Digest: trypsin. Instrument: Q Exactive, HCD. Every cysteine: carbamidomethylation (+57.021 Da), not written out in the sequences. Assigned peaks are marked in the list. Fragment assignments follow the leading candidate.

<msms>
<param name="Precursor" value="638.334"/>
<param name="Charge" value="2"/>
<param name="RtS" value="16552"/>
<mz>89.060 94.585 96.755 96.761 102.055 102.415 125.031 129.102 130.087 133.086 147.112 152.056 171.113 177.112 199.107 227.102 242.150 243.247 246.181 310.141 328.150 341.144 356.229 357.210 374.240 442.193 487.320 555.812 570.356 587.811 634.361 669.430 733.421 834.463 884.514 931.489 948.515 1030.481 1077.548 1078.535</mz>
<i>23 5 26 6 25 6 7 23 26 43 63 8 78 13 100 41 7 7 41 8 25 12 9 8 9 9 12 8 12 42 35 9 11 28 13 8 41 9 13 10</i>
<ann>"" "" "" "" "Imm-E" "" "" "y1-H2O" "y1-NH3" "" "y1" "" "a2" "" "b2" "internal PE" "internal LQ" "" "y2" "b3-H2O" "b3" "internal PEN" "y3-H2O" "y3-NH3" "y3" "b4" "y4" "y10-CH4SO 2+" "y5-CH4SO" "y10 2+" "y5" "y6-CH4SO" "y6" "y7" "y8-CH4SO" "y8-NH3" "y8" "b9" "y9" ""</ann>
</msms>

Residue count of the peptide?
11 residues.

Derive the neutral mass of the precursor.
It comes to 1274.653 Da, via (m/z − 1.00728) × 2.

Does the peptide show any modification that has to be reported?
Modified: yes (oxidation on M7).

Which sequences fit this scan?
TPENTVM(ox)LQVK
Match probability: 99%

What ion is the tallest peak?
The ion b2 accounts for m/z 199.107: the first 2 residues (TP), charge 1+.

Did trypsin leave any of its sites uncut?
No.

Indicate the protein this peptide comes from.
HP domain-containing protein (TRIADDRAFT_54421, B3RRZ6, Trichoplax adhaerens), residues 713 to 723.